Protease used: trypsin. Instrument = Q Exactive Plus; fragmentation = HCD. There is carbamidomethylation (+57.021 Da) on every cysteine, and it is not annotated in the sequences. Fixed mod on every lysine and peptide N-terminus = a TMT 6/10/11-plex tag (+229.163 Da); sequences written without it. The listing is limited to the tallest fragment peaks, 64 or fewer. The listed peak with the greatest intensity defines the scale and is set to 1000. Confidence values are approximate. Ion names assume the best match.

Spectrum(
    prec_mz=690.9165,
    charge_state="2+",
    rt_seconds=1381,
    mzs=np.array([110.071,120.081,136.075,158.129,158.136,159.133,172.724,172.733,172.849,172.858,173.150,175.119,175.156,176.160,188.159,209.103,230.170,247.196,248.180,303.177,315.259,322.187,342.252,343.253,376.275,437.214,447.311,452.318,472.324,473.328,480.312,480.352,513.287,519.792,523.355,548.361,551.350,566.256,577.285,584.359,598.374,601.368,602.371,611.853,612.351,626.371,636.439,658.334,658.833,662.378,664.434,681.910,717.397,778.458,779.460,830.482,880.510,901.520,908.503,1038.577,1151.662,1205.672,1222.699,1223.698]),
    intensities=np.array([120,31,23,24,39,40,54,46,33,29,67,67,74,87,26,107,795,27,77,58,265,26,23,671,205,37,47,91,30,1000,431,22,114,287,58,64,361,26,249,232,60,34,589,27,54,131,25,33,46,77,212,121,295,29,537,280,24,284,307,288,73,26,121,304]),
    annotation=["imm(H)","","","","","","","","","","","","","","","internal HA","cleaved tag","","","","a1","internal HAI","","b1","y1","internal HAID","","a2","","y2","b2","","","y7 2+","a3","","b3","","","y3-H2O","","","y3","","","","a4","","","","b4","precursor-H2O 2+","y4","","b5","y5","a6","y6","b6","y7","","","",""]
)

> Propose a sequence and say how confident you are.
- LHAIDEPK [99%]

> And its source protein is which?
Ferritin (DQK91_21465, A0A6P1ZDQ8), residues 70 to 77.

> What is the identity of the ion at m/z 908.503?
The annotation at m/z 908.503 is b6, which stands for the first 6 residues (LHAIDE), charge 1+.

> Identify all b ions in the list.
b1, b2, b3, b4, b5 and b6.

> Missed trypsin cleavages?
It has none.